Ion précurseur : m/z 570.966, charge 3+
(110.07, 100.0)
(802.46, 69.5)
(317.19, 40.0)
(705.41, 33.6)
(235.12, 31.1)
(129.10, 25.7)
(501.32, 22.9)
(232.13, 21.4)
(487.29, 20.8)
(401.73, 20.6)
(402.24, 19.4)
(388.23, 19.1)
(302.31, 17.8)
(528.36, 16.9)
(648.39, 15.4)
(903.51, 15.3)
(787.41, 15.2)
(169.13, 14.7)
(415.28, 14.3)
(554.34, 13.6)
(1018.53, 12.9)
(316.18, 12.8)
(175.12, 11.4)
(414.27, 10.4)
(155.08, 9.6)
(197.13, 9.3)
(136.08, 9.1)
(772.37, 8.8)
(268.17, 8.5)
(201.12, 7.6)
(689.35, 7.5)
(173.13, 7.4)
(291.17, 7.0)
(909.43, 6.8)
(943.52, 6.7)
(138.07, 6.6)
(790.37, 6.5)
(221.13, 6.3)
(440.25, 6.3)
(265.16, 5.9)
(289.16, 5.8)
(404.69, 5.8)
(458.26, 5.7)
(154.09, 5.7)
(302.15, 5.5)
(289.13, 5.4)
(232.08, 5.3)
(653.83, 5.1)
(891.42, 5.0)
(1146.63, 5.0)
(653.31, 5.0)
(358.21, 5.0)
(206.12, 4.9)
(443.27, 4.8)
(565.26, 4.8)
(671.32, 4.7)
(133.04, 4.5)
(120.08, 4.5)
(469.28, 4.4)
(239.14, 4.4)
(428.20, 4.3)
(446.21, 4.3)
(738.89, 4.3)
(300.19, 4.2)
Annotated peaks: 175.12 y1 +R, 289.16 y2 +N, 388.23 y3 +V, 501.32 y4 +I, 648.39 y5 +F, 705.41 y6 +G, 802.46 y7 +P, 401.73 y7²⁺, 903.51 y8 +T, 1018.53 y9 +D, 1146.63 y10 +K, 653.83 y11²⁺ +C(+57.02), 689.35 y12²⁺ +A, 738.89 y13²⁺ +V, 787.41 y14²⁺ +P, 235.12 b2 +HP, 565.26 b5 +VAC(+57.02), 404.69 b7²⁺ +KD, 909.43 b8 +T, 316.18 b3-H2O, 790.37 b7-H2O, 891.42 b8-H2O, 446.21 b8-H2O²⁺, 155.08 int PG, 169.13 int PV-CO, 197.13 int PV, 232.08 int AC(+57.02), 268.17 int PVA, 289.13 int C(+57.02)K, 302.15 int PGF, 428.20 int PVAC(+57.02), 671.32 int PVAC(+57.02)KD, 110.07 Imm-H, 120.08 Imm-F, 133.04 Imm-C(cam)
First choice: HPVAC(+57.02)KDTPGFIVNR (0.99)
Mods: carbamidomethylation on C5; Formula: C75H119N23O21S; Theoretical neutral mass: 1709.8672 Da; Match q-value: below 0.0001; Observed mass: 1709.876 Da

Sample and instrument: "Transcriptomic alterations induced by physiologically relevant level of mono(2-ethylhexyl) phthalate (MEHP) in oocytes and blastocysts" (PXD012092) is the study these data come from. The analysed material came from Bos taurus. Experimental condition: material: in vitro matured oocytes (pool of 200). Digest: trypsin. Data were collected on Q Exactive.